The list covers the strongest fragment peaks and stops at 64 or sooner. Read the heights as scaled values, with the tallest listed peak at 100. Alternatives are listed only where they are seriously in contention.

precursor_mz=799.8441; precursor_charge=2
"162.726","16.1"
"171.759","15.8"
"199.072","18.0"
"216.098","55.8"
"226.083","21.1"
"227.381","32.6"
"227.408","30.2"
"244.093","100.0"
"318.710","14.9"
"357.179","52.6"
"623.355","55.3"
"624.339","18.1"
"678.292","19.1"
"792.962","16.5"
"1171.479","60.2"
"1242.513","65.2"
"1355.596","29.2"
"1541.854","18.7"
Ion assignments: 678.292 y6, 1171.479 y10, 1242.513 y11, 1355.596 y12, 244.093 b2, 357.179 b3, 226.083 b2-H2O, 216.098 a2
ID: NEIASENYDEATDK
Confidence in the match: 90%
Calculated mass: 1597.6744 Da
Intensity explained: 63%
Bonds covered: 4 of 13
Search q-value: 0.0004
Species: Streptococcus pneumoniae
Neutral mass: 1597.674 Da
Residues whose order the peaks leave open: N1-E2, S5-Y8, D9-K14

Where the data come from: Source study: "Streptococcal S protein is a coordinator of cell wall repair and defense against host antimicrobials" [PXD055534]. The specimen is from Streptococcus pneumoniae D39. Sample conditions: strain: D39; material: cell lysate; medium: C+Y medium; time: exponential phase (OD600 0.2); extract: GFP-Trap pull-down. The digestion used trypsin. Instrument = Orbitrap Exploris 480.